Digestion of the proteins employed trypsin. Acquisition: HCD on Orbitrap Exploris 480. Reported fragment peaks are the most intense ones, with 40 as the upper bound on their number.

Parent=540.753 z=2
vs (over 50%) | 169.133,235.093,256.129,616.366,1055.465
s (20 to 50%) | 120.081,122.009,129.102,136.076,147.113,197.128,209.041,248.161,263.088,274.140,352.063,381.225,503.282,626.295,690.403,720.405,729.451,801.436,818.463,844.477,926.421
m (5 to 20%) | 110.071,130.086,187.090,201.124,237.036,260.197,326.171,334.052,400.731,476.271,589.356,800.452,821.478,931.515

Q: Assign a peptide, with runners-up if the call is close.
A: {"C[+45.9877]SDILNEIK": "90%"}

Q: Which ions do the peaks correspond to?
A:
122.009 → a1
129.102 → y1-H2O
130.086 → y1-NH3
147.113 → y1
209.041 → a2
237.036 → b2
260.197 → y2
334.052 → b3-H2O
352.063 → b3
503.282 → y4
616.366 → y5
729.451 → y6
844.477 → y7
931.515 → y8

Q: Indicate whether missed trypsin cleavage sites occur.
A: It has none.